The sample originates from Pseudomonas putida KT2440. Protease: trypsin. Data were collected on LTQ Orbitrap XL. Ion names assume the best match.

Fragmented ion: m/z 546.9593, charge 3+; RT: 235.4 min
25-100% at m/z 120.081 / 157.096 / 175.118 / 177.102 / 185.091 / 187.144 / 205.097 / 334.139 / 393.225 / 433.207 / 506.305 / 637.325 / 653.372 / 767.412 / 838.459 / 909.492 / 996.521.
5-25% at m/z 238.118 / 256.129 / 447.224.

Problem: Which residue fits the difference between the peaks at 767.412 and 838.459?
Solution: It works out to 71.047, which fits alanine (A) (residue mass 71.037).

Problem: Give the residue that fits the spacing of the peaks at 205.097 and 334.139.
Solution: A difference of 129.042 is observed; it matches glutamate (E), residue mass 129.043.

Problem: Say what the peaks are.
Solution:
m/z 175.12: y1
m/z 393.23: y3
m/z 506.31: y4
m/z 653.37: y5
m/z 767.41: y6
m/z 838.46: y7
m/z 909.49: y8
m/z 996.52: y9
m/z 205.10: b2
m/z 334.14: b3
m/z 433.21: b4
m/z 177.10: a2
m/z 157.10: PS-28 internal
m/z 185.09: PS internal
m/z 238.12: PSA-18 internal
m/z 256.13: PSA internal
m/z 120.08: F immonium

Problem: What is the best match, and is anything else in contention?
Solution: GFEVLPSAANFIFAR
Probability correct: 99%

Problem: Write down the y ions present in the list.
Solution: y1, y3, y4, y5, y6, y7, y8 and y9.